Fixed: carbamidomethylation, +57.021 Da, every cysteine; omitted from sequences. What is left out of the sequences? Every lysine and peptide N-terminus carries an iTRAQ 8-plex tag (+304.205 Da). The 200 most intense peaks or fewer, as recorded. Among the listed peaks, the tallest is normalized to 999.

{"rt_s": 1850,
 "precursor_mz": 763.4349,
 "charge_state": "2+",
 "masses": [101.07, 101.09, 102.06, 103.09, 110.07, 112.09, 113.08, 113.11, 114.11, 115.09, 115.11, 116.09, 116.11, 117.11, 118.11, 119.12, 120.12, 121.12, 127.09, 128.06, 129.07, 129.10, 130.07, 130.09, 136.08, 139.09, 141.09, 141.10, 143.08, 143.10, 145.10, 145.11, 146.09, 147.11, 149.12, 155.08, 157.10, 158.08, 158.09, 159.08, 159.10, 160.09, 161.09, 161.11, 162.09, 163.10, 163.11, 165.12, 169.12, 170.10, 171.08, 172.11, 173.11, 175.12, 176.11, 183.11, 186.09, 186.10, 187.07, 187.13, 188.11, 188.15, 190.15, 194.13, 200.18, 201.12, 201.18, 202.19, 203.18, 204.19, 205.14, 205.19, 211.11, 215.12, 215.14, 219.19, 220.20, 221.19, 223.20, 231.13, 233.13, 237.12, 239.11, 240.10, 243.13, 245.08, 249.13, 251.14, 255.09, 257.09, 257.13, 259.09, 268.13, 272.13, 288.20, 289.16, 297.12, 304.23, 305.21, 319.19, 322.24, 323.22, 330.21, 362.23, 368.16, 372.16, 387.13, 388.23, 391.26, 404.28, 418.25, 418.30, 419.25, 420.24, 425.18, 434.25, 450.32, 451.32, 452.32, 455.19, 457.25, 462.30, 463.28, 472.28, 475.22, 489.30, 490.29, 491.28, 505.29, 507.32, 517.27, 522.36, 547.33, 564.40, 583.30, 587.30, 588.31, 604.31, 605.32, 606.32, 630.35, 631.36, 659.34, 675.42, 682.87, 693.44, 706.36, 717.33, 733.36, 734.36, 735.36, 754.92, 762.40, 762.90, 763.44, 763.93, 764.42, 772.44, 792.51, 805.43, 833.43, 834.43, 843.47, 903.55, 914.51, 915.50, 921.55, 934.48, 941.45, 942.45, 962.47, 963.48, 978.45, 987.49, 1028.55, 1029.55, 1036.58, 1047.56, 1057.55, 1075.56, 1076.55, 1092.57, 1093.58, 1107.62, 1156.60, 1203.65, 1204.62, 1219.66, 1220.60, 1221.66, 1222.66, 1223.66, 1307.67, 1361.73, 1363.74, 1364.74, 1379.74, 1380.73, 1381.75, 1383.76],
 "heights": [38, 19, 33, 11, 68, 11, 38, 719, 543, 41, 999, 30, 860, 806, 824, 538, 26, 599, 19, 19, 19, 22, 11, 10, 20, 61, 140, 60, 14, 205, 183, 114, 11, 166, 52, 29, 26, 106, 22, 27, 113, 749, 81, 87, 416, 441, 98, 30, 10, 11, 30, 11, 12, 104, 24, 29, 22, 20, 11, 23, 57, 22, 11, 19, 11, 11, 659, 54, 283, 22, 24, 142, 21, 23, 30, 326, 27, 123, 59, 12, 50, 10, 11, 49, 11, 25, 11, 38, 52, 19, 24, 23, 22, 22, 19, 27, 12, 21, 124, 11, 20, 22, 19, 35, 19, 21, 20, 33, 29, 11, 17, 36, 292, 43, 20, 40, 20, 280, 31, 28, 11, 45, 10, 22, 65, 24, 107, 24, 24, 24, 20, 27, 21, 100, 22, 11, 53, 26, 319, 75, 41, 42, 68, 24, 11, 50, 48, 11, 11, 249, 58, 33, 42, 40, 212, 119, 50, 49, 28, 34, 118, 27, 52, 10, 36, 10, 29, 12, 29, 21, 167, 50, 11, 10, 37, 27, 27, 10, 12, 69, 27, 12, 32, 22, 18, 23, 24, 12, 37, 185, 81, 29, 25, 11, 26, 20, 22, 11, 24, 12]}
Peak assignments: 451.32 -> y1 +K, 564.40 -> y2 +L, 693.44 -> y3 +E, 792.51 -> y4 +V, 921.55 -> y5 +E, 1036.58 -> y6 +D, 1107.62 -> y7 +A, 419.25 -> b1 +N, 490.29 -> b2 +A, 605.32 -> b3 +D, 734.36 -> b4 +E, 833.43 -> b5 +V, 962.47 -> b6 +E, 1075.56 -> b7 +L, 903.55 -> y5-H2O, 472.28 -> b2-H2O, 587.30 -> b3-H2O, 717.33 -> b4-NH3, 1057.55 -> b7-H2O, 391.26 -> a1, 462.30 -> a2, 706.36 -> a4, 805.43 -> a5, 1047.56 -> a7, 754.92 -> parent-NH3(2+), 763.44 -> parent(2+), 102.06 -> immonium E, 305.21 -> whole tag, 113.11 -> reporter, 114.11 -> reporter, 115.11 -> reporter, 116.11 -> reporter, 117.11 -> reporter, 118.11 -> reporter, 119.12 -> reporter, 120.12 -> reporter, 121.12 -> reporter, 452.32 -> y1 isotope, 606.32 -> b3 isotope, 735.36 -> b4 isotope, 834.43 -> b5 isotope, 963.48 -> b6 isotope, 1076.55 -> b7 isotope
Rank 1: NADEVELK [near certain]
PTMs: only the fixed ones | Elemental formula: C52[13C]14H112N16[15N]2O22 | Calculated mass: 1524.8609 Da | Precursor mass error: -3.7 ppm | Share of listed intensity explained: 51% | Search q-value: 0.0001 | Protein: Collagen alpha-1(XII) chain (COL12A1, Q99715) | Residues: 1337-1344 | Measured neutral mass: 1524.855 Da | Residues the ladder does not order: none

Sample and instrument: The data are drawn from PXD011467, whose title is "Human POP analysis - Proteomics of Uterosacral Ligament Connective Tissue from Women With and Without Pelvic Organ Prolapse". Material from Homo sapiens was analysed. Sample details: material: uterosacral ligament connective tissue. Proteolysis was carried out with trypsin. Instrument: Q Exactive.